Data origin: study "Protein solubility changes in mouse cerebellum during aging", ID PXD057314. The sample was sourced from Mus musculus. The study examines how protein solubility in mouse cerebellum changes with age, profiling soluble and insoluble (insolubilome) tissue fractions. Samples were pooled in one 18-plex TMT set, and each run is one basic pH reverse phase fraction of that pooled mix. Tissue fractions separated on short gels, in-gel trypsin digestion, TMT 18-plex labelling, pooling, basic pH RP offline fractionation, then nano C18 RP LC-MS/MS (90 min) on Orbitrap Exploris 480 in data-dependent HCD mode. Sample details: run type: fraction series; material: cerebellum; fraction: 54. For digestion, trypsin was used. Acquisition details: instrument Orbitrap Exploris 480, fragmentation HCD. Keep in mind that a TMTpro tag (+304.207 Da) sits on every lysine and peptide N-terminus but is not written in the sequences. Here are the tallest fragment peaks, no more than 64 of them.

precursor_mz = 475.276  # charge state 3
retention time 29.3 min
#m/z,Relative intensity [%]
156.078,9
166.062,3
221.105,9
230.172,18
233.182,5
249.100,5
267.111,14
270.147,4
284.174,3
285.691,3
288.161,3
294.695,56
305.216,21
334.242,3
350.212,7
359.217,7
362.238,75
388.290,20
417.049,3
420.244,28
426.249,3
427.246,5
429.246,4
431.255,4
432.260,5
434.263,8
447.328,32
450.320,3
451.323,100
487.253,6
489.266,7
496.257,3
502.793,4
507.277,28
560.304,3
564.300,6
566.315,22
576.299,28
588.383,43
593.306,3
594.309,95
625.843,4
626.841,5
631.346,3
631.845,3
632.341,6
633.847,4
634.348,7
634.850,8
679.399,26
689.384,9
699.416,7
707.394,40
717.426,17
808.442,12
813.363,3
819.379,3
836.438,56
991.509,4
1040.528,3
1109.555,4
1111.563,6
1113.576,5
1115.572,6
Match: DSSLEHK
Assignment confidence: very high, 99%
Modifications: only the fixed ones
Elemental formula: C49[13C]14H104N12[15N]4O20
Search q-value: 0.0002
Taxon: Mus musculus
Measured neutral mass: 1422.806 Da
Residues whose order the peaks leave open: none
Fragment assignments:
451.32	y1
594.31	b3
836.44	b5
294.70	y2++
588.38	y2
707.39	b4
576.30	b3-H2O
420.24	b1
507.28	b2
679.40	a4
566.32	a3
305.22	whole tag
717.43	y3
267.11	EH internal
808.44	a5
689.38	b4-H2O
699.42	y3-H2O
489.27	b2-H2O
350.21	y3-H2O++
359.22	y3++
487.25	b6++
249.10	EH-H2O internal
502.79	y6++